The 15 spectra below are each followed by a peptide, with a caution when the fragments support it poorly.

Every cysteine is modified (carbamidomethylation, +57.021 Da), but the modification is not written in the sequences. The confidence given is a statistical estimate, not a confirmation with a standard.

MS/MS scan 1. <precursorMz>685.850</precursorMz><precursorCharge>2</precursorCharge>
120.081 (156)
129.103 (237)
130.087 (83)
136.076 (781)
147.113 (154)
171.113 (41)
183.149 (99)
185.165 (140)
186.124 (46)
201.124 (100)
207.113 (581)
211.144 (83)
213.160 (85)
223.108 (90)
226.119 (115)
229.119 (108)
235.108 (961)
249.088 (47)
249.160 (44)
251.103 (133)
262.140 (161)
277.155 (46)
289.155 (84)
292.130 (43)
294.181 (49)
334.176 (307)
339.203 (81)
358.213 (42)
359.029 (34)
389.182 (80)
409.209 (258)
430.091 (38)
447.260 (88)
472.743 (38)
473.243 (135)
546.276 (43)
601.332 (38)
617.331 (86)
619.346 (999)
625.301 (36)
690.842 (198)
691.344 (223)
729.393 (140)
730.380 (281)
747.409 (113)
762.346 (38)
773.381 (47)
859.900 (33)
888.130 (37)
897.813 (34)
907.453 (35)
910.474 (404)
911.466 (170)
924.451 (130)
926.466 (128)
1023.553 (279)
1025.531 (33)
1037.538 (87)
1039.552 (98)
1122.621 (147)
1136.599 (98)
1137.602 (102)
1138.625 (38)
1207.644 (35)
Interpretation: (ac)-YAALYQPLFDK, 0.90
Peak annotations:
imm. F 120.08
y1-H2O 129.10
y1-NH3 130.09
imm. Y 136.08
y1 147.11
y2 262.14
QPL internal 339.20
PLF internal 358.21
YQP internal 389.18
y3 409.21
PLFD internal 473.24
y5-H2O 601.33
y5 619.35
y6-H2O 729.39
y6-NH3 730.38
y6 747.41
y7 910.47
y8 1023.55

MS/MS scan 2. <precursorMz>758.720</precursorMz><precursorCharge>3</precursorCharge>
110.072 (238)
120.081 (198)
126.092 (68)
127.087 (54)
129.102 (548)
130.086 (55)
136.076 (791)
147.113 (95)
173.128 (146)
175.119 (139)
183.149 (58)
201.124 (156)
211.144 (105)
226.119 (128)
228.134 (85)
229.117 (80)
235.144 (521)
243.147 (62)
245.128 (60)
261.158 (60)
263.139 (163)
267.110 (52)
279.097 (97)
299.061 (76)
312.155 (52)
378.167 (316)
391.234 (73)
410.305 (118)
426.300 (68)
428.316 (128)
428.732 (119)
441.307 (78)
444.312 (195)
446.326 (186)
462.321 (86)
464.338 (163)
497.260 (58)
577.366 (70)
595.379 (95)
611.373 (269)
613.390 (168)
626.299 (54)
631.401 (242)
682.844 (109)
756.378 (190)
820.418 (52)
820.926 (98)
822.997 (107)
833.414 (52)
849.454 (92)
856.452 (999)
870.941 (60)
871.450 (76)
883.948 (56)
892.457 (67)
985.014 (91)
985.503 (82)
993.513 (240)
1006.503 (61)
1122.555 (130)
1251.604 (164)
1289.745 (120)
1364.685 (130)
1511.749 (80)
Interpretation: (carb)-VYDLTKFLEEHPGGEEVLR, 0.90; VYDLTK(carb)FLEEHPGGEEVLR, 0.05
These differ only in where the modification sits.
Peak annotations (best match):
imm. H 110.07
imm. F 120.08
imm. Y 136.08
y1 175.12
DL-CO internal 201.12
DL internal 229.12
FL internal 261.16
EH internal 267.11
YD internal 279.10
y8^2 428.73
y9^2 497.26
y11^2 626.30
y12^2 682.84
y13^2 756.38
y14^2 820.42
y14^2 M+1 820.93
y8 856.45
y15^2 870.94
y15^2 M+1 871.45
b7-H2O 892.46
y17^2 985.01
y9 993.51
y10 1122.56
y11 1251.60
y12 1364.69
y13 1511.75

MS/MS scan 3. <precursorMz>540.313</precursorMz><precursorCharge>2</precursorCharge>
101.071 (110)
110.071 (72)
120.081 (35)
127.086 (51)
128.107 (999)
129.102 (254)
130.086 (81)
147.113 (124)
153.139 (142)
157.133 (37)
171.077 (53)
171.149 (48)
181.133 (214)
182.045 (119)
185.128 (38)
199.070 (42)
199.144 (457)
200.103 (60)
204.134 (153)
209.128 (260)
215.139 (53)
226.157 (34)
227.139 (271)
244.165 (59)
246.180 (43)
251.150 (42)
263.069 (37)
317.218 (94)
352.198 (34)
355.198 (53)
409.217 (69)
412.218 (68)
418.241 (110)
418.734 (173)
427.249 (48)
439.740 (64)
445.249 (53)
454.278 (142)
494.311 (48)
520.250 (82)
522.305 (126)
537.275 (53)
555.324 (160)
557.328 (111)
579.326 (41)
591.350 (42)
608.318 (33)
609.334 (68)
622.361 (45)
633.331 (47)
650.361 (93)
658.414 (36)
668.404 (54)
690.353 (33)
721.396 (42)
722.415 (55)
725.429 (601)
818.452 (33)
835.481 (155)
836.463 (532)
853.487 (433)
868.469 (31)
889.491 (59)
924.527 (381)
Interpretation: (ac)-LAQGLTHLGK, 0.99
Peak annotations:
imm. Q 101.07
imm. H 110.07
a1 128.11
y1-H2O 129.10
y1-NH3 130.09
y1 147.11
a2 199.14
AQ internal 200.10
y2 204.13
b2-H2O 209.13
LT internal 215.14
b2 227.14
HL internal 251.15
y3 317.22
LTH internal 352.20
b3 355.20
GLTH internal 409.22
b4 412.22
y8-H2O^2 418.24
y8-NH3^2 418.73
y8^2 427.25
y4 454.28
y5 555.32
y6 668.40
y7 725.43
y8-H2O 835.48
y8-NH3 836.46
y8 853.49
y9 924.53

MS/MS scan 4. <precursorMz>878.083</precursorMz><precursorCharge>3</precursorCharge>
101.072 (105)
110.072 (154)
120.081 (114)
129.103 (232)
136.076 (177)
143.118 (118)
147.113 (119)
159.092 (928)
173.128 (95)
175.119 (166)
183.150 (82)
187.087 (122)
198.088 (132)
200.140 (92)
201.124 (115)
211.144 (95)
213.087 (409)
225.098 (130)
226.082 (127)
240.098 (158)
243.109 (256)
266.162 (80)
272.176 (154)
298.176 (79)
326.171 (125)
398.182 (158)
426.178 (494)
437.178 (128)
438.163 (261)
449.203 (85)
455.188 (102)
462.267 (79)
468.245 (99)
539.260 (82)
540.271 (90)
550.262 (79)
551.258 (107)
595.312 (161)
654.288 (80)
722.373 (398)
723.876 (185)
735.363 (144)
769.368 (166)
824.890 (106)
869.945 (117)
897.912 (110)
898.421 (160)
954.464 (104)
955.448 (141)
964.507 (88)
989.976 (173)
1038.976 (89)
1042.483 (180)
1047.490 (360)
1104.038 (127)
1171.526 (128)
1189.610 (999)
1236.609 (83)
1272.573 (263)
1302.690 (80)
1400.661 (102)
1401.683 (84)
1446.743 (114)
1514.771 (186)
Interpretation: (pyro)-QQWIDAIEQHKTESGYGSESSLR, 0.99
Peak annotations:
imm. Q 101.07
imm. H 110.07
imm. Y 136.08
imm. W 159.09
SL-CO internal 173.13
y1 175.12
SL internal 201.12
b2 240.10
HK internal 266.16
a3 398.18
b3 426.18
y4 462.27
b4 539.26
b5 654.29
y7 735.36
y14^2 769.37
y15-NH3^2 824.89
y16^2 897.91
y8 898.42
y17^2 954.46
y9 955.45
y18^2 989.98
y19-NH3^2 1038.98
y10 1042.48
y19^2 1047.49
y20^2 1104.04
y11 1171.53
y12 1272.57
y13 1400.66

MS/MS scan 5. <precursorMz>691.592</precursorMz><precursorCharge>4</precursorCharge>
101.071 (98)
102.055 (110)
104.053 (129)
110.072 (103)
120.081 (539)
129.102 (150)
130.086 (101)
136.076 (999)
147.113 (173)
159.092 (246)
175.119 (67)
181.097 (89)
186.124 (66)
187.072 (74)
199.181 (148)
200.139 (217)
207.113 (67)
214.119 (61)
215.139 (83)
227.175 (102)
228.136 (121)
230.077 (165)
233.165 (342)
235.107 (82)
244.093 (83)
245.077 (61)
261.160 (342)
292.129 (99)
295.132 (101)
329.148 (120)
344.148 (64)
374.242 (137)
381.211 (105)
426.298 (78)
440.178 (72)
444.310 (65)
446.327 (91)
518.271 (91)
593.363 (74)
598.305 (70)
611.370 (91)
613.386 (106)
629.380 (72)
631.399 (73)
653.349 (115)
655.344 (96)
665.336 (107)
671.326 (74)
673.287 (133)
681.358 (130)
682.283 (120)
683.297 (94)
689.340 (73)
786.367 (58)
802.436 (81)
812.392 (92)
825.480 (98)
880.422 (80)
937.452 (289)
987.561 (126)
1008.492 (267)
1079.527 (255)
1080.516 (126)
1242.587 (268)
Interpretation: LFLLADEVYQDNVYAAGSQFHSFK at M+1, 0.80; LFLLADEVYQDN(deam)VYAAGSQFHSFK, 0.05
Peak annotations (best match):
imm. Q 101.07
imm. E 102.06
imm. H 110.07
imm. F 120.08
y1-H2O 129.10
y1-NH3 130.09
imm. Y 136.08
y1 147.11
NV-CO internal 186.12
AD internal 187.07
LL-CO internal 199.18
YA-CO internal 207.11
NV internal 214.12
LL internal 227.18
DN internal 230.08
a2 233.17
YA internal 235.11
QD internal 244.09
DE internal 245.08
b2 261.16
YQ internal 292.13
DNV internal 329.15
b3 374.24
y3 381.21
y4 518.27
y5 665.34
y12^2 671.33
b7 802.44
y7 880.42
y8 937.45
y9 1008.49
y10 1079.53
y11 1242.59

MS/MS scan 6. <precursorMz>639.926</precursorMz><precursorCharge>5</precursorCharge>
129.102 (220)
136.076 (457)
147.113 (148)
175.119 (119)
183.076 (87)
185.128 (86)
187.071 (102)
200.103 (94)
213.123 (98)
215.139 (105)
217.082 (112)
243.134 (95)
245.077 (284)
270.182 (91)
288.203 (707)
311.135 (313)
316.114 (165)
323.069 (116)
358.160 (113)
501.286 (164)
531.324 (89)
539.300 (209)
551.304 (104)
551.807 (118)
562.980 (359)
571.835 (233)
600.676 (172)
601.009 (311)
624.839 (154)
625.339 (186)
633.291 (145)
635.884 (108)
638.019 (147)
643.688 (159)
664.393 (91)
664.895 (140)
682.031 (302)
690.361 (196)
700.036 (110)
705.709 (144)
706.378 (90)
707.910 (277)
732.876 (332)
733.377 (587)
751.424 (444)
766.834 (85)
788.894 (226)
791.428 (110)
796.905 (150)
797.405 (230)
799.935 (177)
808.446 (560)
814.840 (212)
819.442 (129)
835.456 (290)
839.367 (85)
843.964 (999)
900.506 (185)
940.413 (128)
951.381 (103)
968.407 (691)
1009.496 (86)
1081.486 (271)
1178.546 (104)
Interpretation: (pyro)-QAQQERDELADEIANSSGKGALALEEKRR, 0.99
Peak annotations:
y1 175.12
b2 183.08
LA internal 185.13
AD internal 187.07
AQ internal 200.10
EL-CO internal 215.14
DE-CO internal 217.08
EL internal 243.13
DE internal 245.08
b3 311.14
ADE internal 316.11
DEL internal 358.16
y14^3 501.29
y15^3 539.30
y16^3 562.98
y10^2 571.84
y17^3 600.68
y17^3 M+1 601.01
y11^2 635.88
y18^3 643.69
y12^2 664.39
y12^2 M+1 664.90
y19^3 682.03
y20^3 705.71
y13^2 707.91
y14^2 751.42
y15-NH3^2 799.94
y15^2 808.45
y16-NH3^2 835.46
b7 839.37
y16^2 843.96
y17^2 900.51
a8 940.41
b8-NH3 951.38
b8 968.41
b9 1081.49

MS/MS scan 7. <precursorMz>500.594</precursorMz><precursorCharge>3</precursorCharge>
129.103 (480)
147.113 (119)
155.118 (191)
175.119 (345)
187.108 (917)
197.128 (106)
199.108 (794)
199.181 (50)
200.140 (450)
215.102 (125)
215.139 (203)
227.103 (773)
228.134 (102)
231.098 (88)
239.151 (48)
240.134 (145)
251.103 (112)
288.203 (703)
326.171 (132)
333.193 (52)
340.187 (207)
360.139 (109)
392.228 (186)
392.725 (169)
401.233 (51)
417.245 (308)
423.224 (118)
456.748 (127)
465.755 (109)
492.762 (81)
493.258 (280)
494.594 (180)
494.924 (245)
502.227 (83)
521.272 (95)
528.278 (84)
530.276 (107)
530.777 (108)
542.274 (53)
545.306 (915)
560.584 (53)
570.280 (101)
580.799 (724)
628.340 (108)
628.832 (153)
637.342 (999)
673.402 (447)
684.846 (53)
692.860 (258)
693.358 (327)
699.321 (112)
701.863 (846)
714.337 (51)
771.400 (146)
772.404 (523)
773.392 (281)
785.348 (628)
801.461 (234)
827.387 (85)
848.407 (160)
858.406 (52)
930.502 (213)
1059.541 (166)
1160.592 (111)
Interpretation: PELTEEQKQEIR, 0.99
Peak annotations:
y1 175.12
LT-H2O internal 197.13
a2 199.11
LT internal 215.14
b2 227.10
TE internal 231.10
y2 288.20
b3 340.19
TEE internal 360.14
y6-H2O^2 392.23
y6^2 401.23
y3 417.25
b4-H2O 423.22
y7-H2O^2 456.75
y7^2 465.76
p-H2O^3 494.59
p-NH3^3 494.92
y8-H2O^2 521.27
y4-NH3 528.28
y8^2 530.28
y8^2 M+1 530.78
b9^2 542.27
y4 545.31
b5 570.28
y9^2 580.80
y10-H2O^2 628.34
y10-NH3^2 628.83
y10^2 637.34
y5 673.40
y11-H2O^2 692.86
y11-H2O^2 M+1 693.36
b6 699.32
y11^2 701.86
y6 801.46
b7 827.39
y7 930.50
y8 1059.54
y9 1160.59

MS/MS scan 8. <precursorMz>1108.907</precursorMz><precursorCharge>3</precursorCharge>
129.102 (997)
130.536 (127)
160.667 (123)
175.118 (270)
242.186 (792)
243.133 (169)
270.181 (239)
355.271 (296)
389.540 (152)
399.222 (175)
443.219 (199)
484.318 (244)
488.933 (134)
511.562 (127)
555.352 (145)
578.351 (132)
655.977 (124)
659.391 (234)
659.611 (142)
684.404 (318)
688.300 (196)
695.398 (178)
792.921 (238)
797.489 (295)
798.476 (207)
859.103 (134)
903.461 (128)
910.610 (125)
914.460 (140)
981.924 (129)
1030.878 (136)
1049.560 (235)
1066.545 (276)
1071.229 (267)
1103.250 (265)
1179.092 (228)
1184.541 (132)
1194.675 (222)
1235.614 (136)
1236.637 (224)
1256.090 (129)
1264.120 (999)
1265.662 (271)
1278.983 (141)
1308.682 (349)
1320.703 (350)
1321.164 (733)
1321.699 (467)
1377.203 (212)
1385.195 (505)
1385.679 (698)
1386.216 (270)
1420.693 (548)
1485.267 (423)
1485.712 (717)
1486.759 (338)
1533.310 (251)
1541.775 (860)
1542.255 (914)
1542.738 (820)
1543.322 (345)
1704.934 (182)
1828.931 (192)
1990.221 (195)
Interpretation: LKLEAELGNMQGLVEDFKNKYEDEINKR at M+1, 0.90
Peak annotations:
y1 175.12
b2 242.19
b3 355.27
y7-H2O^2 443.22
b4 484.32
b5 555.35
y5 659.39
b6 684.40
b7 797.49
y7 903.46
y14^2 914.46
y8 1066.55
y20^2 1235.61
y21^2 1264.12
y10 1308.68
y23^2 1385.20
y24^2 1420.69
y26^2 1541.78

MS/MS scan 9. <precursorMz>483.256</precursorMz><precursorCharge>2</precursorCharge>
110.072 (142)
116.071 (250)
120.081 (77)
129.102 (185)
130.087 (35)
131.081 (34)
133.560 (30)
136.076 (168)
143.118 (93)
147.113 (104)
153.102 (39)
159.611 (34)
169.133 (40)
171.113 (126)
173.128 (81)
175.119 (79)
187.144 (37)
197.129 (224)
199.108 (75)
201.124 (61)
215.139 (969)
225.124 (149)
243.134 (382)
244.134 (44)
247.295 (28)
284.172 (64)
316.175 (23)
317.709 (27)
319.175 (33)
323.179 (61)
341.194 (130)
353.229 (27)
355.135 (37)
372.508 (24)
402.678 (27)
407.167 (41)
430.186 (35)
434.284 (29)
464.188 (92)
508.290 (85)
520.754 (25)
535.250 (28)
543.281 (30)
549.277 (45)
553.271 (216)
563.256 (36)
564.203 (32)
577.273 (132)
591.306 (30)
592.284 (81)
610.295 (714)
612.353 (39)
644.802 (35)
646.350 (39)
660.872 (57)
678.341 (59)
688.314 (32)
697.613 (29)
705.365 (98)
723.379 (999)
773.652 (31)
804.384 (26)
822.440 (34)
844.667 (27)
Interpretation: (ac)-TVIGPDGHK, 0.99
Peak annotations:
imm. H 110.07
a1 116.07
y1-H2O 129.10
y1-NH3 130.09
IG-CO internal 143.12
y1 147.11
IG internal 171.11
a2 215.14
b2-H2O 225.12
b2 243.13
y2 284.17
y3 341.19
PDGH internal 407.17
y5 553.27
y6-H2O 592.28
y6 610.30
y7-H2O 705.37
y7 723.38
y8 822.44

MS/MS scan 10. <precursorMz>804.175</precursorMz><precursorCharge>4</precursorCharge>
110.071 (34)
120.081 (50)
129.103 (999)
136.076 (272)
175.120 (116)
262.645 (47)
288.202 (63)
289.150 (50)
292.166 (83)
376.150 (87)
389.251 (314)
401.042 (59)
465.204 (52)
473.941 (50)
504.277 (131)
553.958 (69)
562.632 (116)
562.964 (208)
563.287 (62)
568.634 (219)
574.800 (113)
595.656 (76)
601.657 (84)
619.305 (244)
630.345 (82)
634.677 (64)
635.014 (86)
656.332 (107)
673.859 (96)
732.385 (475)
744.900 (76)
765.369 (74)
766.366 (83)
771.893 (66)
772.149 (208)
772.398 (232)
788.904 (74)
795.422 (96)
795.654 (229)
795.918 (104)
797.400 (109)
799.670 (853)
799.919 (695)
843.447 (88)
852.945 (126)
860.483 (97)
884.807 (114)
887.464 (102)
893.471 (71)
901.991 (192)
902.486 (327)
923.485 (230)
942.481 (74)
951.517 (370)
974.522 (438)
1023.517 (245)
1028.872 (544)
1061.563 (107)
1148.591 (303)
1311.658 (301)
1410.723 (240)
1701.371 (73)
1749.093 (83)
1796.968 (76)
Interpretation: KYGVDLIRYTHAANTVVYSSNKIDDTIR at M+1, 0.90
Peak annotations:
imm. H 110.07
imm. Y 136.08
y1 175.12
y2 288.20
b2 292.17
y3 389.25
y4 504.28
b5 563.29
b15^3 568.63
y10^2 574.80
b16^3 601.66
y5 619.31
b17^3 634.68
b17^3 M+1 635.01
y11^2 656.33
b11^2 673.86
y6 732.39
b13^2 744.90
y14-NH3^2 797.40
p-NH3^4 799.67
p-NH3^4 M+1 799.92
y7-NH3 843.45
y7 860.48
b16-NH3^2 893.47
b16^2 901.99
b16^2 M+1 902.49
b17^2 951.52
y8 974.52
y27^3 1028.87
y9 1061.56
y10 1148.59
y11 1311.66
y12 1410.72

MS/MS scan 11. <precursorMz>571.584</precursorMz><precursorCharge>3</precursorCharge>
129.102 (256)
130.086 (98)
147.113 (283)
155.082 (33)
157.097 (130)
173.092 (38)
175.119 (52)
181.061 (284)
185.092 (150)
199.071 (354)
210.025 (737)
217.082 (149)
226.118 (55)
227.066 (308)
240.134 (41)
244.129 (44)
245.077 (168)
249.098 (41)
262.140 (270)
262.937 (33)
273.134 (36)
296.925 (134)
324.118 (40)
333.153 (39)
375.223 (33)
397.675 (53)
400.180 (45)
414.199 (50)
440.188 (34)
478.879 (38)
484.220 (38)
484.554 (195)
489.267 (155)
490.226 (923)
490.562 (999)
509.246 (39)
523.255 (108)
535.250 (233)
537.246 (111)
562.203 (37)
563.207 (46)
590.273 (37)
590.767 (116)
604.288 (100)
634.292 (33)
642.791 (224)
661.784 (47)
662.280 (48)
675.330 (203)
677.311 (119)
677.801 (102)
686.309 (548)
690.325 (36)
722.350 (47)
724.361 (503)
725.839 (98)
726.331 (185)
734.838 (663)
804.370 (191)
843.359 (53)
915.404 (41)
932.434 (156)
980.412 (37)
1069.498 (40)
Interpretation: EDPSSQHQEAN(deam)NLDK, 0.98
Peak annotations:
y1-H2O 129.10
y1-NH3 130.09
y1 147.11
PS-CO internal 157.10
PS internal 185.09
a2 217.08
b2-H2O 227.07
y2-H2O 244.13
b2 245.08
y2 262.14
b3-H2O 324.12
y3 375.22
PSSQ internal 400.18
AN(deam)NL internal 414.20
SSQH internal 440.19
y4 489.27
y13^3 490.23
y13^3 M+1 490.56
y9^2 535.25
y10-H2O^2 590.27
y10-NH3^2 590.77
y5 604.29
y11^2 642.79
y6 675.33
y12-H2O^2 677.31
y12-NH3^2 677.80
y12^2 686.31
y13-H2O^2 725.84
y13-NH3^2 726.33
y13^2 734.84
y7 804.37
y8-NH3 915.40
y8 932.43
y9 1069.50

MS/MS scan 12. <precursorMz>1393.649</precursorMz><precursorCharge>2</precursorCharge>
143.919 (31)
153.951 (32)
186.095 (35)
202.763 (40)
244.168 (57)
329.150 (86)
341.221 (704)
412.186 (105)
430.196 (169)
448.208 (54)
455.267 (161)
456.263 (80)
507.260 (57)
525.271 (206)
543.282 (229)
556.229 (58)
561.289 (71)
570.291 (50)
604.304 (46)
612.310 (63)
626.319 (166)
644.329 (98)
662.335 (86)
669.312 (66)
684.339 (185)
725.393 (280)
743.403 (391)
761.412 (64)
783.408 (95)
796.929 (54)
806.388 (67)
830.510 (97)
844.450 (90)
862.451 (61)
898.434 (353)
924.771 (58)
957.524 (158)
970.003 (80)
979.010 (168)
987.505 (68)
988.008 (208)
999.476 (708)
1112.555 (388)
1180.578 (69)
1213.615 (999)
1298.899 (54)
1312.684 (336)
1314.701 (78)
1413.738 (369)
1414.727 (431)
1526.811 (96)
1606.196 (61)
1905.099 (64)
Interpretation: DMGGHSGGLSGTTTLTVTLTDVNDNPPK at M+1, 0.90
Peak annotations:
y2 244.17
DVN internal 329.15
y3 341.22
TDVN internal 430.20
y4 455.27
y5 570.29
y6 684.34
y7 783.41
y8 898.43
y19-NH3^2 979.01
y19^2 987.51
y19^2 M+1 988.01
y9 999.48
y10 1112.56
y11 1213.62
y12 1312.68
y13 1413.74
y14 1526.81

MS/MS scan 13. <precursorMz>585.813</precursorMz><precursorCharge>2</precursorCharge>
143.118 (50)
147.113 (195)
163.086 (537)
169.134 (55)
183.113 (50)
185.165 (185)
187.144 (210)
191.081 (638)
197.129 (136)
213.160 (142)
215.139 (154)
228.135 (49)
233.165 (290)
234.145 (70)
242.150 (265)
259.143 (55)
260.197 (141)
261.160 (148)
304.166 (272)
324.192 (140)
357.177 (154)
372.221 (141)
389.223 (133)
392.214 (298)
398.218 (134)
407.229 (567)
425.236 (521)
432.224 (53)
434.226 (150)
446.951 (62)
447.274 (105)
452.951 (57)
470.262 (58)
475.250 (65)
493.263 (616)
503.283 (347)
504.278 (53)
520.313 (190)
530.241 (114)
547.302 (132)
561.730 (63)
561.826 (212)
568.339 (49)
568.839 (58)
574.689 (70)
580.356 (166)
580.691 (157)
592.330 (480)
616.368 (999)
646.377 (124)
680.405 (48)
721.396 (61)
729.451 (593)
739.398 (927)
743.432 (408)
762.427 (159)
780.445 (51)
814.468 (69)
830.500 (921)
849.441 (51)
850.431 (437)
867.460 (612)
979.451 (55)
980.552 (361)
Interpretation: (carb)-FLQFVTGTSK, 0.99
Peak annotations:
y1 147.11
a1 163.09
b1 191.08
y2 234.15
b2 304.17
y4 392.21
b3 432.22
y5-H2O 475.25
y5 493.26
y6 592.33
y7-H2O 721.40
y7 739.40
y8-H2O 849.44
y8-NH3 850.43
y8 867.46
y9 980.55

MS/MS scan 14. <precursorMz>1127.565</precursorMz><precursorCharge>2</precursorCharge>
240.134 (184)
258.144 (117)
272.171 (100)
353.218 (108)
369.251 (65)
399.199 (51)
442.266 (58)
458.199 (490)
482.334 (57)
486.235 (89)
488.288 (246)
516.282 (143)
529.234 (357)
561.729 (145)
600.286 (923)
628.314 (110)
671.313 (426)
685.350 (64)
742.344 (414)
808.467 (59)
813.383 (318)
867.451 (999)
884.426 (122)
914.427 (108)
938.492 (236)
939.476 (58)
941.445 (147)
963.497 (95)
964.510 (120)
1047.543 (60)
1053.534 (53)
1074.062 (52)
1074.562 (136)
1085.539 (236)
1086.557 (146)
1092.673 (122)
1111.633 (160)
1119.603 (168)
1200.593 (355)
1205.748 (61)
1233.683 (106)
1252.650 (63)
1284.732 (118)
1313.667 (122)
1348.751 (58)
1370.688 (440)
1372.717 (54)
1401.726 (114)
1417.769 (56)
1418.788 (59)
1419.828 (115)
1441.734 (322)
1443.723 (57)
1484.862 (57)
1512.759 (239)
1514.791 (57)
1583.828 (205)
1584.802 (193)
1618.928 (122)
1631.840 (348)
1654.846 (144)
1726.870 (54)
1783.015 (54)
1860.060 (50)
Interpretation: (carb)-AASNAAAAAAAGLDFAPGLPCAPR, 0.90
Peak annotations:
y2 272.17
b5 458.20
b6 529.23
y5 600.29
b8 671.31
b9 742.34
b10 813.38
y8 867.45
b11 884.43
y9 938.49
b12 941.45
y10 1085.54
y11 1200.59
y12 1313.67
y13 1370.69
y14 1441.73
y15 1512.76
y16 1583.83
b19 1654.85

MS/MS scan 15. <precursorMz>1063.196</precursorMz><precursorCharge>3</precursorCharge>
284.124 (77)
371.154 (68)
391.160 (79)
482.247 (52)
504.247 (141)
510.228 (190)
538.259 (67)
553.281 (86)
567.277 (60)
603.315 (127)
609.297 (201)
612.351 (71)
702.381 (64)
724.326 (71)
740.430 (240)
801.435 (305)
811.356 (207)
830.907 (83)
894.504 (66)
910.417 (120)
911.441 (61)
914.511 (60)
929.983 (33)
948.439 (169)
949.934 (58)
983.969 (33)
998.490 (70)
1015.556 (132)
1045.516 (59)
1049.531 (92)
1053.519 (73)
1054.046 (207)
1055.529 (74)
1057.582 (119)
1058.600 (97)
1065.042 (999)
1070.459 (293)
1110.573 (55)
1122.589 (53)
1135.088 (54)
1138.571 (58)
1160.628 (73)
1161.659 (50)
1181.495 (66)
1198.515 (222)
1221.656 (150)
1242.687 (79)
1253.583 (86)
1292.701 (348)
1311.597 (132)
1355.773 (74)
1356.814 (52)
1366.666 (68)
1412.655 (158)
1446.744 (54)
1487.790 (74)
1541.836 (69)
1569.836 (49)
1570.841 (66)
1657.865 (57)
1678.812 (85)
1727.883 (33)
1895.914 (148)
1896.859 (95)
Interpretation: KPSLSVQPGPVMAPGESLTLQCVSDVGYDR, 0.50; KPSLSVQPGPMVAPGESLTLQCVSDVGYDR, 0.40
More than one peptide fits the precursor and some of the fragments.
Peak annotations (best match):
PGE internal 284.12
PGES internal 371.15
y4 510.23
PGPVMA internal 553.28
y5 609.30
y6 724.33
b7 740.43
y7 811.36
b9 894.50
y8 910.42
b19-H2O^2 929.98
y17^2 948.44
y18^2 983.97
y9 1070.46
y10-NH3 1181.50
y10 1198.52
b12 1221.66
b13 1292.70
y11 1311.60
y12 1412.66

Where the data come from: The material is from Homo sapiens. The digestion used trypsin. For these spectra the fragmentation method was HCD.